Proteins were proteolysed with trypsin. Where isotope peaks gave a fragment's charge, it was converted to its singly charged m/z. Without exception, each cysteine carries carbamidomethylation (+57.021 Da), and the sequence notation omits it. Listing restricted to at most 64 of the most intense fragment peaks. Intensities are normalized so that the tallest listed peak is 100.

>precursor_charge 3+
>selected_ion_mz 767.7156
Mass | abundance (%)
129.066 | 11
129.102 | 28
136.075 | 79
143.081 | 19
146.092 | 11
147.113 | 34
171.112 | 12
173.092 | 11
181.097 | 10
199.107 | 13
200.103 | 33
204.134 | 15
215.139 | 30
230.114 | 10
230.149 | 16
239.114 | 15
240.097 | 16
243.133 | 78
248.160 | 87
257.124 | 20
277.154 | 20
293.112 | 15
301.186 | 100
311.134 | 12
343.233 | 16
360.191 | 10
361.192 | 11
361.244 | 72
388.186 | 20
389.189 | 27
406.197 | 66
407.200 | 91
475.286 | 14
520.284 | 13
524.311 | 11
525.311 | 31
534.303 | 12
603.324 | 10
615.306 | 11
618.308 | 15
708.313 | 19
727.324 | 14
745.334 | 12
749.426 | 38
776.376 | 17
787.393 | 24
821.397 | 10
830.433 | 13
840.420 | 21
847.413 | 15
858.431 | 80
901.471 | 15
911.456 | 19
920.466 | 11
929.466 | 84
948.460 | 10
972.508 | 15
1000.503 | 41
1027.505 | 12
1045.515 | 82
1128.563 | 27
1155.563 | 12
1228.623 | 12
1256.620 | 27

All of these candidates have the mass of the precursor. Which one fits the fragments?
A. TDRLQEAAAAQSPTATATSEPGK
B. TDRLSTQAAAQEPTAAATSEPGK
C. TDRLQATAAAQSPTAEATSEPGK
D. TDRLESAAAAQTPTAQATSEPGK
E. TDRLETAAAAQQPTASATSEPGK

E, namely TDRLETAAAAQQPTASATSEPGK. How many b and y ions match? 6 for A, 4 for B, 4 for C, 5 for D and 15 for E.

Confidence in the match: very strong, 99%
Ion assignments:
  147.113 y1 +K
  204.134 y2 +G
  301.186 y3 +P
  618.308 y6 +TSE
  776.376 y8 +SA
  847.413 y9 +A
  948.460 y10 +T
  1045.515 y11 +P
  615.306 b5
  787.393 b7 +TA
  858.431 b8 +A
  929.466 b9 +A
  1000.503 b10 +A
  1128.563 b11 +Q
  1256.620 b12 +Q
  129.102 y1-H2O
  1027.505 y11-H2O
  1155.563 y12-H2O
  840.420 b8-H2O
  911.456 b9-H2O
  830.433 a8
  901.471 a9
  972.508 a10
  1228.623 a12
  230.114 internal ASA